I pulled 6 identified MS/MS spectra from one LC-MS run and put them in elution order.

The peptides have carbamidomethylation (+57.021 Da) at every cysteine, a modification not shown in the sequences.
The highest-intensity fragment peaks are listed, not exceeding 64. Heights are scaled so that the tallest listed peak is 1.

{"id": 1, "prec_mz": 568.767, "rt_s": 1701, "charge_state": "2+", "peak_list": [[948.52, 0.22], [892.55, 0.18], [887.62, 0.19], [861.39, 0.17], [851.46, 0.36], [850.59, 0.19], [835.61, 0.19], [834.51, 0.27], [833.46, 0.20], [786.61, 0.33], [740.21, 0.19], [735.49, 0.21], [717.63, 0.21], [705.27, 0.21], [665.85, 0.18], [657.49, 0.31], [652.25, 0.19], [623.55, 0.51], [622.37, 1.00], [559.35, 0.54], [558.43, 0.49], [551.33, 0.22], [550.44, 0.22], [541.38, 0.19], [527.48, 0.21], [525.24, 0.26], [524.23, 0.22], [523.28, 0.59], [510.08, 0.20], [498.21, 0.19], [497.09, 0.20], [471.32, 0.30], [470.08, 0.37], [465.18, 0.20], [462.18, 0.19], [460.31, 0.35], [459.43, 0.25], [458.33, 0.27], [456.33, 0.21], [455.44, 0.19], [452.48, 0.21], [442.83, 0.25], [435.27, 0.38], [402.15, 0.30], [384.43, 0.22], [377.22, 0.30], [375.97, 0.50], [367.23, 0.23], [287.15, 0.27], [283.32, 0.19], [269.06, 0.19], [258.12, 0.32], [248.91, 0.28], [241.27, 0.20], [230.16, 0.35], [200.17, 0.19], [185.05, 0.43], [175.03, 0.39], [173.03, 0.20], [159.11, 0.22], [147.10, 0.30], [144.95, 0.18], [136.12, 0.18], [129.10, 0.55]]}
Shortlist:
#1 DGNDLVM(ox)TQK (prob. 99%)
PTMs: oxidation on M7
Monoisotopic mass: 1135.5179 Da
Cleavages seen: 6 of 9
Annotated peaks:
| m/z | ion |
|---|---|
| 129.10 | y1-H2O |
| 147.10 | y1 |
| 173.03 | b2 |
| 269.06 | b3-H2O |
| 287.15 | b3 |
| 402.15 | b4 |
| 523.28 | y4 |
| 524.23 | y4 13C |
| 622.37 | y5 |
| 623.55 | y5 13C |
| 735.49 | y6 |
| 833.46 | y7-NH3 |
| 850.59 | y7 |

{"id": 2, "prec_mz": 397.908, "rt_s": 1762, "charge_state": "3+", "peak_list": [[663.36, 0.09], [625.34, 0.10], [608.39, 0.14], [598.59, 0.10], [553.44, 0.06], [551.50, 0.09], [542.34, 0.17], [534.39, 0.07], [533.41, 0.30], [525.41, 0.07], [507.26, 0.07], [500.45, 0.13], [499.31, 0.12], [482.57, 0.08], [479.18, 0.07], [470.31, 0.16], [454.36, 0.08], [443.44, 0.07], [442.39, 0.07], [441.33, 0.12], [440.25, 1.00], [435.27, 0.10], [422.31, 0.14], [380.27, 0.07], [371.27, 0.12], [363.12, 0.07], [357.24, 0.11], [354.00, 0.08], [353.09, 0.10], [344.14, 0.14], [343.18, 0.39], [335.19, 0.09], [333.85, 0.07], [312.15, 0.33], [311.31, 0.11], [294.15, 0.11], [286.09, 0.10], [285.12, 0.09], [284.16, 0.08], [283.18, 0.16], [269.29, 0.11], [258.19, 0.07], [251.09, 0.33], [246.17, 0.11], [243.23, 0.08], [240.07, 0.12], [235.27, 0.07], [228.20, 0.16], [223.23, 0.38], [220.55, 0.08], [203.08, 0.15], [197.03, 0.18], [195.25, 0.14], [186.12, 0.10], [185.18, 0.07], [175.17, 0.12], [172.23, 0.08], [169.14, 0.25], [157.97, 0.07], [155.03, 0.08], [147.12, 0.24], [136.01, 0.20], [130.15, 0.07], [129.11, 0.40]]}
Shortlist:
#1 VKELPGQPPVK (prob. 99%)
PTMs: none
Monoisotopic mass: 1190.7023 Da
Cleavages seen: 8 of 10
Annotated peaks:
| m/z | ion |
|---|---|
| 129.11 | y1-H2O |
| 147.12 | y1 |
| 172.23 | y3 2+ |
| 228.20 | b2 |
| 246.17 | y2 |
| 343.18 | y3 |
| 357.24 | b3 |
| 422.31 | y4-H2O |
| 440.25 | y4 |
| 441.33 | y4 13C |
| 470.31 | b4 |
| 625.34 | y6 |

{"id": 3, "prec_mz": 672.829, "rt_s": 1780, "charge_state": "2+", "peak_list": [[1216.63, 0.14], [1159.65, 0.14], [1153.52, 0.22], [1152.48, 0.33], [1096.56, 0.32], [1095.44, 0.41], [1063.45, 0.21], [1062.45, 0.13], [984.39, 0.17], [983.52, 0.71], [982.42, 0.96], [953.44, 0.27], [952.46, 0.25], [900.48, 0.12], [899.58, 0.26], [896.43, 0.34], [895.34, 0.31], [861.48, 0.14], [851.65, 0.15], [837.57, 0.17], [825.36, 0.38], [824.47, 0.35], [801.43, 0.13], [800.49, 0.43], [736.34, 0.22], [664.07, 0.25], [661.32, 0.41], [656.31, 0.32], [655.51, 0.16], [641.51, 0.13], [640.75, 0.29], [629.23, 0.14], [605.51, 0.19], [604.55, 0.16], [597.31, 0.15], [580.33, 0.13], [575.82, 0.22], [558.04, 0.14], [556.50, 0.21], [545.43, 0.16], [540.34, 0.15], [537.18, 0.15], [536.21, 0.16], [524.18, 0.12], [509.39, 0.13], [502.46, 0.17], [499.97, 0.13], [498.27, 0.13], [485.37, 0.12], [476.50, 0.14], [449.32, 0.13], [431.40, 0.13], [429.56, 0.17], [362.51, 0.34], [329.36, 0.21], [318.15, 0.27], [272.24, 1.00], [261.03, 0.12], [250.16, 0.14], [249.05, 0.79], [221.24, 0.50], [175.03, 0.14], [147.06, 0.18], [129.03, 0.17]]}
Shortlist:
#1 KGPYVYEDM(ox)VK (prob. 90%)
PTMs: oxidation on M9
Monoisotopic mass: 1343.6431 Da
Cleavages seen: 8 of 10
Annotated peaks:
| m/z | ion |
|---|---|
| 147.06 | y1 |
| 545.43 | b5 |
| 580.33 | y9 2+ |
| 664.07 | prec-H2O 2+ |
| 800.49 | y6 |
| 801.43 | y6 13C |
| 837.57 | b7 |
| 899.58 | y7 |
| 900.48 | y7 13C |
| 952.46 | b8 |
| 1062.45 | y8 |
| 1159.65 | y9 |
| 1216.63 | y10 |

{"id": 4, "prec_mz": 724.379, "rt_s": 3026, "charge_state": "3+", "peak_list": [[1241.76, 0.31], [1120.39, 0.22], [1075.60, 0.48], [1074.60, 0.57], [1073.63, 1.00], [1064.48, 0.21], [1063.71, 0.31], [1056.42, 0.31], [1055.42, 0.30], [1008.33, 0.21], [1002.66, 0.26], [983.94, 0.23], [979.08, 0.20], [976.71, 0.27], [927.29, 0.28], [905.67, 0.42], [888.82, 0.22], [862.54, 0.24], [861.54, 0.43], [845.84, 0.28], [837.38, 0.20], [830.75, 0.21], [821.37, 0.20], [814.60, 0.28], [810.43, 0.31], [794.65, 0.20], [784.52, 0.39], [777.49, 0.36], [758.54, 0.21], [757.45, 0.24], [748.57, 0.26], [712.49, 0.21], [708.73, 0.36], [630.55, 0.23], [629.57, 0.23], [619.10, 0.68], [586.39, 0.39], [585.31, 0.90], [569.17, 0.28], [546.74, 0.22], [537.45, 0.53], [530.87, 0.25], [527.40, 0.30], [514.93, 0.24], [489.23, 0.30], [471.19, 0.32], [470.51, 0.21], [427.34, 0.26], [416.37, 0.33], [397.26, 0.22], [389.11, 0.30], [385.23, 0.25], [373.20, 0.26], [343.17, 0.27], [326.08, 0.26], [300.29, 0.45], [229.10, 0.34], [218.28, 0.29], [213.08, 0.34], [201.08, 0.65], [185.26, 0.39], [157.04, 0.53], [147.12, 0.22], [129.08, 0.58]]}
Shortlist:
#1 CKPWLVENAPDLYPDLLK (prob. 99%)
PTMs: only the fixed ones
Monoisotopic mass: 2170.1133 Da
Cleavages seen: 9 of 17
Annotated peaks:
| m/z | ion |
|---|---|
| 129.08 | y1-H2O |
| 147.12 | y1 |
| 343.17 | b5 2+ |
| 373.20 | y3 |
| 537.45 | y9 2+ |
| 585.31 | y5 |
| 586.39 | y5 13C |
| 712.49 | b12 2+ |
| 748.57 | y6 |
| 784.52 | b6 |
| 861.54 | y7 |
| 862.54 | y7 13C |
| 976.71 | y8 |
| 1073.63 | y9 |
| 1074.60 | y9 13C |

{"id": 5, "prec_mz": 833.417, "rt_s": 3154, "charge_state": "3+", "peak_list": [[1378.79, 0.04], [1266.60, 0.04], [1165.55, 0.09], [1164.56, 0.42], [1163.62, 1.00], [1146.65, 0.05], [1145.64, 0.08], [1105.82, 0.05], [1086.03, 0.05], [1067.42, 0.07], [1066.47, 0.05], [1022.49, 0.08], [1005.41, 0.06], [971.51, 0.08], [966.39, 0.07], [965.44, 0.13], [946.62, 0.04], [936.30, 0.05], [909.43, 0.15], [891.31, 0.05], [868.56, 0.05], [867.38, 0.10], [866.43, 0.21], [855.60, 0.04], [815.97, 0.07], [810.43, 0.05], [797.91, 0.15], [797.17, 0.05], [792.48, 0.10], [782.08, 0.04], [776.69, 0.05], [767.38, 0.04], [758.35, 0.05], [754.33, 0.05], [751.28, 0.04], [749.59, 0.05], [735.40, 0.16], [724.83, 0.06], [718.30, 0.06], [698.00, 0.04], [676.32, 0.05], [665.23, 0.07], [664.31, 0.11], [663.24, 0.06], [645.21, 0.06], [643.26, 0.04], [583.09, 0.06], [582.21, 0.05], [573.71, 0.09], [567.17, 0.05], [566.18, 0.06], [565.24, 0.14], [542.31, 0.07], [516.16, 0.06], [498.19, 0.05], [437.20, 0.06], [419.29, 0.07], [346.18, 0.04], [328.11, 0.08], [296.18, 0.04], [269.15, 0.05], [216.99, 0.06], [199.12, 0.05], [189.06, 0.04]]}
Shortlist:
#1 DTESTEFVIVTIPTVMAVSESSR (prob. 99%)
PTMs: none
Monoisotopic mass: 2497.2258 Da
Cleavages seen: 11 of 22
Annotated peaks:
| m/z | ion |
|---|---|
| 189.06 | a2 |
| 199.12 | b2-H2O |
| 328.11 | b3-H2O |
| 346.18 | b3 |
| 516.16 | b5-H2O |
| 565.24 | y5 |
| 566.18 | y5 13C |
| 573.71 | y11-NH3 2+ or y11-H2O 2+ |
| 645.21 | b6-H2O |
| 663.24 | b6 |
| 664.31 | y6 |
| 735.40 | y7 |
| 767.38 | b14 2+ |
| 810.43 | b7 |
| 866.43 | y8 |
| 867.38 | y8 13C |
| 891.31 | b8-H2O |
| 909.43 | b8 |
| 965.44 | y9 |
| 966.39 | y9 13C |
| 1022.49 | b9 |
| 1145.64 | y11-H2O |
| 1146.65 | y11-H2O 13C |
| 1163.62 | y11 |
| 1164.56 | y11 13C |

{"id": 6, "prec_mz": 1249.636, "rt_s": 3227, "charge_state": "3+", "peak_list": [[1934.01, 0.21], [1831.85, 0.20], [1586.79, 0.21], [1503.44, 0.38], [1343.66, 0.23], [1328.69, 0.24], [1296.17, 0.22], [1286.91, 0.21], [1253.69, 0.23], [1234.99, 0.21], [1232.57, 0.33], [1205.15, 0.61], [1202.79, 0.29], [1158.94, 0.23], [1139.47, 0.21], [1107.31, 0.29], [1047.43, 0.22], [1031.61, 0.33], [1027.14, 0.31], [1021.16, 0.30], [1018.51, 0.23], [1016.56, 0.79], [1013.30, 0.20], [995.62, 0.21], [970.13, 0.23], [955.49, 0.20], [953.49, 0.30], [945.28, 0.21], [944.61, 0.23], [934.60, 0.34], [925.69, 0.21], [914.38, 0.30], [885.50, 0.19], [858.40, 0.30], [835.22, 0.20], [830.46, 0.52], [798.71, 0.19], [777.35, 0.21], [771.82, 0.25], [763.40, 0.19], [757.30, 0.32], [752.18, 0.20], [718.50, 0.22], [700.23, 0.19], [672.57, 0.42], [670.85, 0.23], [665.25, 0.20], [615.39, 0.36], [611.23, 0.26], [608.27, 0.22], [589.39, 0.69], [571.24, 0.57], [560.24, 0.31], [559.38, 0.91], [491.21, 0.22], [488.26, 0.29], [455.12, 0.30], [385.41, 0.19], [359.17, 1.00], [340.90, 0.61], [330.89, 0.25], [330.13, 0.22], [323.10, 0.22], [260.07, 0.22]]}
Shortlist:
#1 (ac)-GSTAETQLTPVQVTDDEAALFAMQLASASVLPMALK (prob. 90%)
PTMs: acetylation on the N-terminus
Monoisotopic mass: 3745.8794 Da
Cleavages seen: 10 of 35
Annotated peaks:
| m/z | ion |
|---|---|
| 260.07 | y2 or a3 |
| 359.17 | b4 |
| 488.26 | b5 |
| 559.38 | y5 |
| 560.24 | y5 13C |
| 571.24 | b6-H2O |
| 589.39 | b6 |
| 665.25 | y13 2+ |
| 672.57 | y6 |
| 700.23 | b7-NH3 |
| 830.46 | b8 |
| 858.40 | y8 |
| 914.38 | b9-NH3 |
| 934.60 | b18-H2O 2+ |
| 970.13 | b19-H2O 2+ |
| 1016.56 | y10 |
| 1031.61 | y20 2+ |
| 1328.69 | y13 |

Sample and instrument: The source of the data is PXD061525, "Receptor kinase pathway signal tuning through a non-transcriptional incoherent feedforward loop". Organism(s): Arabidopsis thaliana. The study asks how CLE45 peptide signalling through the receptor kinase BAM3 regulates its downstream effector MAKR5 in Arabidopsis vascular development. MAKR5-GFP was immunoprecipitated from wild-type or bam3-2 backgrounds after mock or CLE45 treatment in three experiments (roots, seedlings, VISUAL-assay cotyledons). Interactors and MAKR5 phosphorylation were analysed by LC-MS/MS. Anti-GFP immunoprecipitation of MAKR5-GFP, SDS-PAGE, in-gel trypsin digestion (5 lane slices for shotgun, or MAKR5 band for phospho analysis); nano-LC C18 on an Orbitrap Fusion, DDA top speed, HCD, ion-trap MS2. The sample: treatment: CLE45 peptide; material: roots; dose: 20 nM; time: 3 h treatment; extract: anti-GFP immunoprecipitate, gel lane 15-250 kDa. Peptides were generated by digestion with trypsin. Data were collected on Orbitrap Fusion. Fragment m/z values are accurate only to about 0.5.